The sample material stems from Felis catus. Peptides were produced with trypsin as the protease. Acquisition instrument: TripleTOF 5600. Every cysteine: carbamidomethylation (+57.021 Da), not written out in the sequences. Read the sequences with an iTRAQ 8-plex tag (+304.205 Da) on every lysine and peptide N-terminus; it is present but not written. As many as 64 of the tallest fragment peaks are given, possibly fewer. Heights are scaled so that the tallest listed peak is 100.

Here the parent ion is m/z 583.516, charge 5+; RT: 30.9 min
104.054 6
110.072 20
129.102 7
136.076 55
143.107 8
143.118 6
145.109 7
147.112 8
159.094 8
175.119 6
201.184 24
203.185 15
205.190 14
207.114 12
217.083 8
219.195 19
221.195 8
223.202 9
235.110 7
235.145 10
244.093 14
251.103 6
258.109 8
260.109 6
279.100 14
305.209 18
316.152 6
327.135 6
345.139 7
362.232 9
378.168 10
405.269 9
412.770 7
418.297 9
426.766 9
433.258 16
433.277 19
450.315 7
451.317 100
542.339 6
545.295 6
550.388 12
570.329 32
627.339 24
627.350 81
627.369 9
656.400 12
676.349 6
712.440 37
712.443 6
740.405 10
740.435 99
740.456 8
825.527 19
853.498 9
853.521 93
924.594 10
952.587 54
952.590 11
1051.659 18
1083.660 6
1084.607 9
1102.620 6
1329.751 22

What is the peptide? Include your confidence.
- GAHGIIVVYDVTDQESFNNVK | very high, 99%

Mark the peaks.
110.072 -> imm H, 136.076 -> imm Y, 217.083 -> int. TD, 244.093 -> int. DQ, 251.103 -> int. YD-CO, 258.109 -> int. QE, 279.100 -> int. YD, 316.152 -> int. DVT, 345.139 -> int. TDQ, 362.232 -> b1, 378.168 -> int. VYD, 433.277 -> b2, 451.317 -> y1, 542.339 -> a3, 550.388 -> y2, 570.329 -> b3, 627.350 -> b4, 712.440 -> a5, 740.435 -> b5, 825.527 -> a6, 853.521 -> b6, 924.594 -> a7, 952.587 -> b7, 1051.659 -> b8, 1329.751 -> b10